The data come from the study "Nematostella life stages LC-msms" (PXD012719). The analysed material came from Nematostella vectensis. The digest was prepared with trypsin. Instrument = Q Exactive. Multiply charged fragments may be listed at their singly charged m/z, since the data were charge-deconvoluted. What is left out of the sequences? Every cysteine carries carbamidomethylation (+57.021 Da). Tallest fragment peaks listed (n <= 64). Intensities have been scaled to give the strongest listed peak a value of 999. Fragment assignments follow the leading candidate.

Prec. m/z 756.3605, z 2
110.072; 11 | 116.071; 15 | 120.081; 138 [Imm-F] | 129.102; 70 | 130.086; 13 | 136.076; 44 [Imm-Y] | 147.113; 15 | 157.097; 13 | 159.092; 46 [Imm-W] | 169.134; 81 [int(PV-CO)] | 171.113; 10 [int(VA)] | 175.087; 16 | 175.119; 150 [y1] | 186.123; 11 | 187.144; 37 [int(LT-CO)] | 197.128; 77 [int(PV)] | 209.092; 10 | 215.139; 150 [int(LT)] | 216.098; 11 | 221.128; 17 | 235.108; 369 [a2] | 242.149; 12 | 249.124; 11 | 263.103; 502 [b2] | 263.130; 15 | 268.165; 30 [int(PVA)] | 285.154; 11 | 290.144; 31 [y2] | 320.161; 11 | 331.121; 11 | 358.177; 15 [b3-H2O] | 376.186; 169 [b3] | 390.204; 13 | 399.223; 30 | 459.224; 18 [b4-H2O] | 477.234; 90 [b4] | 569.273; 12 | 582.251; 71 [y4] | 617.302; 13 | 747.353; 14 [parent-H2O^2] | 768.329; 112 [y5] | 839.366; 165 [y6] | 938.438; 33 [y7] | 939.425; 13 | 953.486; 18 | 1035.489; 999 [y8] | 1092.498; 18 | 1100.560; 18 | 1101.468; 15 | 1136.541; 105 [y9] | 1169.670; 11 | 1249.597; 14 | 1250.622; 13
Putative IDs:
* DFLTPVAWYEDR 99%
Modifications: none
Calculated mass: 1510.7092 Da
Explained intensity: 88%
Bond coverage: 9 of 11
Residues whose order the peaks leave open: D1-F2, Y9-E10